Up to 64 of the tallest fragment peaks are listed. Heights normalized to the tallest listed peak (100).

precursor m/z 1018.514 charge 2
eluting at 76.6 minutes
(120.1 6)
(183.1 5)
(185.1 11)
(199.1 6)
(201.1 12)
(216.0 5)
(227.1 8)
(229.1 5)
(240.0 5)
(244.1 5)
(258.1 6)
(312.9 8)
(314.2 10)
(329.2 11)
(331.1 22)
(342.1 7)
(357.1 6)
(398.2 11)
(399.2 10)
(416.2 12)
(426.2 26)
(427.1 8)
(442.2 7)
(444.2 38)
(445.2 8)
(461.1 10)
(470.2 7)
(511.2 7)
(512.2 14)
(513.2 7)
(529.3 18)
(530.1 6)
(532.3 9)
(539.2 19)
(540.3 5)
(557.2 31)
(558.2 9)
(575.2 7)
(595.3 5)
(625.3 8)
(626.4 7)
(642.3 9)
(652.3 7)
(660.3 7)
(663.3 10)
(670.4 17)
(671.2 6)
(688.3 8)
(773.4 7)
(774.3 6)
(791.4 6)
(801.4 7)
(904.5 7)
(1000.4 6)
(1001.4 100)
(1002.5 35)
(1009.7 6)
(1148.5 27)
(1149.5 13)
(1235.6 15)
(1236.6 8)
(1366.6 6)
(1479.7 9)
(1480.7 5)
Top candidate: LSGADILMSFPLQMAFER[Label:13C(6)15N(4)], secure
Calculated monoisotopic mass: 2035.0146 Da
Matched intensity: 73%
Backbone bonds with an ion: 16 of 17
Source protein: Glutathione S-transferase 1 (GTT1, P40582)
Location: 179-196
Organism: Saccharomyces cerevisiae
Peak identities: {"y8": 1001.4, "b5": 444.2, "y8 iso1": 1002.5, "b6": 557.2, "y9": 1148.5, "b5-H2O": 426.2, "b6-H2O": 539.2, "a6": 529.3, "b7": 670.4, "y10": 1235.6, "y9 iso1": 1149.5, "a5": 416.2, "b2": 201.1, "y1": 185.1, "b4": 329.2, "y5": 663.3, "y2": 314.2, "y3": 461.1, "b6 iso1": 558.2, "y12": 1479.7, "y4": 532.3, "a7": 642.3, "b5-H2O iso1": 427.1, "y10 iso1": 1236.6, "b5 iso1": 445.2, "b7-H2O": 652.3, "b8": 801.4, "y7": 904.5, "b3": 258.1, "y6": 791.4, "b7 iso1": 671.2, "y11": 1366.6, "F immonium": 120.1, "p-H2O²⁺": 1009.7, "b3-H2O": 240.0, "y12 iso1": 1480.7, "b2-H2O": 183.1, "b6-H2O iso1": 540.3}

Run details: Sample: Saccharomyces cerevisiae. Sample details: material: chromatin fraction. The proteins had been digested by trypsin. Data were collected with HCD fragmentation on Orbitrap Fusion. Fragment m/z values are accurate only to about 0.5.